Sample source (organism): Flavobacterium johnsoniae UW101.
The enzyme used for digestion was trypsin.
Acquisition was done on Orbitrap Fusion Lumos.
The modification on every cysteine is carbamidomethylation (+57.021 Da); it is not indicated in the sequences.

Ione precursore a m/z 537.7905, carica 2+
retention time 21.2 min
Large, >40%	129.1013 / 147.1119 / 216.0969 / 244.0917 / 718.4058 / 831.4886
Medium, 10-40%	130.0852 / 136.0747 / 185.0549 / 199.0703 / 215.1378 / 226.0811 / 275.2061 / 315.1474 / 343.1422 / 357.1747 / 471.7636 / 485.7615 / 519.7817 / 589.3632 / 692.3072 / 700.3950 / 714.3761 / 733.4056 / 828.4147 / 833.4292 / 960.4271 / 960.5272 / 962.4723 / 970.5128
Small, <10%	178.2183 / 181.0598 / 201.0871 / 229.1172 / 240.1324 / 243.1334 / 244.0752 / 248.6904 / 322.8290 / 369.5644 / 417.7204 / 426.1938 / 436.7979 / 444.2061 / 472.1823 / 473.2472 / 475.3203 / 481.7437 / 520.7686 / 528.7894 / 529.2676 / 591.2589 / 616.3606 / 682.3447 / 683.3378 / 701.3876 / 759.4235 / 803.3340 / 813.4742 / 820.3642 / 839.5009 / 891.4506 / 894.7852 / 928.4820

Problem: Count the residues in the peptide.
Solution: The peptide is 9 residues long.

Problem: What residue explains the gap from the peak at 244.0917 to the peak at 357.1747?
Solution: Gap 113.0830: leucine or isoleucine (L/I), residue mass 113.0841.

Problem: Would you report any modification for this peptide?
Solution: None.

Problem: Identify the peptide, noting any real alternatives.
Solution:
1) NELENSLKK 0.99

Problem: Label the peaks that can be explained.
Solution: 129.1013 is y1-H2O; 130.0852 is y1-NH3; 147.1119 is y1; 215.1378 is int. EL-CO; 216.0969 is a2; 226.0811 is b2-H2O; 243.1334 is int. EL; 244.0917 is b2; 275.2061 is y2; 357.1747 is b3; 444.2061 is int. LENS; 471.7636 is y8-H2O++; 475.3203 is y4; 528.7894 is precursor-H2O++; 589.3632 is y5; 700.3950 is y6-H2O; 718.4058 is y6; 813.4742 is y7-H2O; 831.4886 is y7; 960.5272 is y8

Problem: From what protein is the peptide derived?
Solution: Beta-galactosidase (Fjoh_4102, A5FCG4), residues 1097 to 1105.